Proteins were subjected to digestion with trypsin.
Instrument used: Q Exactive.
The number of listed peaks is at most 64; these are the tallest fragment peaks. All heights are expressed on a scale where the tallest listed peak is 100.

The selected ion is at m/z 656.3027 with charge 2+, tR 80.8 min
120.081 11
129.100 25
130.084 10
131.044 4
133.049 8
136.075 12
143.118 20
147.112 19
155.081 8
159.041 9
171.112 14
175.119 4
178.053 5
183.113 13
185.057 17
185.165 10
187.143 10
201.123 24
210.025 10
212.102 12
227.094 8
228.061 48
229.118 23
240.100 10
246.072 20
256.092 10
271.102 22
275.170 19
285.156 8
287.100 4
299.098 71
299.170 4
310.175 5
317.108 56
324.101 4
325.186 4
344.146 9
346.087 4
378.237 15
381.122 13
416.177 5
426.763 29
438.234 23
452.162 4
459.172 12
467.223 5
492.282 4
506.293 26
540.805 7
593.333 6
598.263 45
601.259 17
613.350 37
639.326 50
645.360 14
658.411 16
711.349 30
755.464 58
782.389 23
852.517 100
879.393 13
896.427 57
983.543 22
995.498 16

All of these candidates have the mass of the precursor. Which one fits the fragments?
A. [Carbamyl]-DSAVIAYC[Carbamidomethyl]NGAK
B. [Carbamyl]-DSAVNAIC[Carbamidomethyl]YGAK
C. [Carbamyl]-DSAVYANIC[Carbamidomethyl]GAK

Best fit: B
Matches among the b and y ions: 8 for A, 13 for B and 8 for C.

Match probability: 0.90
Interpreted peaks: 129.100 y1-H2O, 130.084 y1-NH3, 131.044 a1, 136.075 imm(Y), 143.118 AV-CO internal, 147.112 y1, 159.041 b1, 171.112 AV internal, 201.123 y2-NH3, 228.061 b2-H2O, 246.072 b2, 275.170 y3, 285.156 AVN internal, 299.098 b3-H2O, 299.170 NAI internal, 317.108 b3, 324.101 C[Carbamidomethyl]Y internal, 381.122 C[Carbamidomethyl]YG internal, 416.177 b4, 438.234 y4, 452.162 C[Carbamidomethyl]YGA internal, 598.263 y5, 601.259 b6, 711.349 y6, 782.389 y7, 879.393 y8-NH3, 896.427 y8, 995.498 y9